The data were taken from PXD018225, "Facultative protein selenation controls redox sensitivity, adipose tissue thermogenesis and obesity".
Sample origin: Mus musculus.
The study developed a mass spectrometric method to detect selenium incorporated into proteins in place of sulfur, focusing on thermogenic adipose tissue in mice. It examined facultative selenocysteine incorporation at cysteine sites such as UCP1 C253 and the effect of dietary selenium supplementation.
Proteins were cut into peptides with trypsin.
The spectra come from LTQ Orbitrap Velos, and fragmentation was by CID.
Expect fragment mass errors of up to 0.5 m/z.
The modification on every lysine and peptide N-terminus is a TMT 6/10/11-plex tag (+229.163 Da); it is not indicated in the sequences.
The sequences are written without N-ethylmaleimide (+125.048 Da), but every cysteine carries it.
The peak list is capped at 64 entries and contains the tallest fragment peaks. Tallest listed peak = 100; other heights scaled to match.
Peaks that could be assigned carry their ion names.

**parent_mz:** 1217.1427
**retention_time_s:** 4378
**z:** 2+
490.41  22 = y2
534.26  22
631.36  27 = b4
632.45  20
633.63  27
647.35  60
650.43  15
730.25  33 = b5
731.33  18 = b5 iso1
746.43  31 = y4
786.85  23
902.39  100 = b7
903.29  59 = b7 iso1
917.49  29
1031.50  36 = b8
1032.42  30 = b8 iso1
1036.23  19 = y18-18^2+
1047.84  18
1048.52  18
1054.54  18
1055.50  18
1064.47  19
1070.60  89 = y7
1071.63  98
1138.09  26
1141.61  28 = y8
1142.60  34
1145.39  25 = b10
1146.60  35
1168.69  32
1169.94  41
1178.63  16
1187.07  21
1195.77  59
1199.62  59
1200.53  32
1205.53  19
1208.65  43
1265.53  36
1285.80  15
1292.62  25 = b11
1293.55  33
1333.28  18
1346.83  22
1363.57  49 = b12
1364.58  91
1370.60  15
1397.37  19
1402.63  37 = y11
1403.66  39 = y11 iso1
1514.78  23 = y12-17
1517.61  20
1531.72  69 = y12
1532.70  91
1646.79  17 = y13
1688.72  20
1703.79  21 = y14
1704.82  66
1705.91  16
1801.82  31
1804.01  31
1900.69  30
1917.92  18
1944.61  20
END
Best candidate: DATNVGDEGGFAPNILE[Methyl]NK
Match confidence: fairly confident, 90%
Mods: methylation on E17
Molecular formula: C100[13C]8H171N25[15N]2O36
Monoisotopic mass: 2432.2589 Da
Mass error: +4.9 ppm
Share of listed intensity explained: 36%
Protein's organism: Mus musculus
Measured neutral mass: 2432.271 Da
Residues the ladder does not order: D1-N4, P13-I15, L16-E17, N18-K19